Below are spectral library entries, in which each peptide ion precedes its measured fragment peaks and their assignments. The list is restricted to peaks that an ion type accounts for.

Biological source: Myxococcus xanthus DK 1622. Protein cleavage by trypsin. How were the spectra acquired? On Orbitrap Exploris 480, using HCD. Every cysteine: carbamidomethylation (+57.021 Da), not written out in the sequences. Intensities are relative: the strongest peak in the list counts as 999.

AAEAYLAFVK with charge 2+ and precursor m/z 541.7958
272.125 471 b3
315.168 103 a4
343.161 273 b4
348.193 126 int AYL
393.252 407 y3
419.231 145 int AYLA
464.288 707 y4
577.371 486 y5
740.436 903 y6
811.471 999 y7
922.504 187 y8-H2O
940.515 772 y8
1011.555 99 y9
Chance of being right: 99%

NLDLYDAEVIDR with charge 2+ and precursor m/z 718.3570
325.152 40 b3-H2O
326.135 70 b3-NH3
343.162 459 b3
403.231 105 y3
439.216 37 b4-NH3
456.246 127 b4
502.304 139 y4
631.341 109 y5
702.380 317 y6
709.847 40 precursor-NH3(2+)
817.406 519 y7
980.471 834 y8
1093.558 395 y9
1208.586 999 y10
Chance of being right: 99%

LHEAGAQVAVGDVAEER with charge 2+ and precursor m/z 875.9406
251.150 999 b2
304.161 142 y2
380.192 621 b3
451.230 299 b4
504.240 91 y4
508.250 126 b5
551.298 73 a6
577.800 53 y11-H2O(2+)
579.288 263 b6
603.312 276 y5
641.829 69 y13-H2O(2+)
707.349 256 b7
775.361 448 y7
806.418 353 b8
819.397 453 y16(2+)
867.430 284 precursor-NH3(2+)
945.461 547 y9
976.525 233 b10
1044.531 412 y10
1148.567 106 b12
1155.570 77 y11-NH3
1172.594 284 y11
1243.633 179 y12
1300.655 456 y13
1371.694 527 y14
1447.719 83 b15
1483.720 92 y15-NH3
1500.730 788 y15
Chance of being right: 99%